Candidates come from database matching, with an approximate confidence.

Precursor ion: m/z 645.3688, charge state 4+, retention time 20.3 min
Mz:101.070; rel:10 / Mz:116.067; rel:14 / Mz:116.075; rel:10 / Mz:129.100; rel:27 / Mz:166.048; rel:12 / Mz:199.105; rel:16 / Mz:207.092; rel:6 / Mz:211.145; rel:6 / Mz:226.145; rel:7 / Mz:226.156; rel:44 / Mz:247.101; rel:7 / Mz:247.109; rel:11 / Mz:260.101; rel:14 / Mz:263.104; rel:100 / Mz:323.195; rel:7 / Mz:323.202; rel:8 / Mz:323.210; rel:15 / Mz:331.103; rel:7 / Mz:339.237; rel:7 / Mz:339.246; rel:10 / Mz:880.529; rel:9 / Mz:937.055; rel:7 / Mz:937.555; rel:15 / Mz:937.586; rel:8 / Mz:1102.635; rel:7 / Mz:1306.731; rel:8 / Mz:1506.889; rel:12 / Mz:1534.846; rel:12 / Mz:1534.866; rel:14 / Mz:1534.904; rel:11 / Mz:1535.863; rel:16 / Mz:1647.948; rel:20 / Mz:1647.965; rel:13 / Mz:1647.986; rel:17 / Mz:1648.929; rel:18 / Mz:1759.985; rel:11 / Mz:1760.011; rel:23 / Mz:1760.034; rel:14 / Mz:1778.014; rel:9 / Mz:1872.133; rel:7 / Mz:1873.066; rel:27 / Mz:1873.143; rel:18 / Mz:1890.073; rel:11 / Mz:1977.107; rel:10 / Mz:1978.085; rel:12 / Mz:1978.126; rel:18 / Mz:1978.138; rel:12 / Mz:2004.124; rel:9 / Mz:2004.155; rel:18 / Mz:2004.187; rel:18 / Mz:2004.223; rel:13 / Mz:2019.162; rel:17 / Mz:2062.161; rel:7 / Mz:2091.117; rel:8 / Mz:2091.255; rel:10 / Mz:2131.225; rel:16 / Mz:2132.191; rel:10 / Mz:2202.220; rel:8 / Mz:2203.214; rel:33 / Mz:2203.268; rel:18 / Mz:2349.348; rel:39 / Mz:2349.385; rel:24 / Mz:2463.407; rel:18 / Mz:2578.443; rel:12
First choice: PKPPKPVSKMRMATPLLMQALPM[Oxidation]
Confidence: 85%
Formula: C115H200N30O28S4; Share of listed intensity explained: 37%; Cleavages seen: 9 of 22; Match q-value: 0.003; Organism: Homo sapiens
Peaks accounted for:
y1+	166.048
y2+	263.104
b2+	226.156
b3+	323.210
b16+	1760.011
b16++	880.529
b17+	1873.066
b17++	937.055
b18+	2004.124
b19+	2132.191
b20+	2203.214
y2-CH4SO+	199.105
y22-H2O+	2463.407
parent+	2578.443
imm(Q)	101.070
b17++ iso1	937.555

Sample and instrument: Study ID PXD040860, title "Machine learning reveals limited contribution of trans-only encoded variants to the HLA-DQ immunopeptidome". The biological source of the sample is Homo sapiens. The sample: run type: fraction series; strain: IHW09023; material: HLA-homozygous B lymphoblastoid cells; medium: RPMI with 15% fetal bovine serum and sodium pyruvate; extract: HLA-DQ-bound peptides (SPVL3 antibody affinity eluate); fraction: RP-HPLC fraction 24. There was no protease digestion in this experiment. Source instrument: TripleTOF 5600.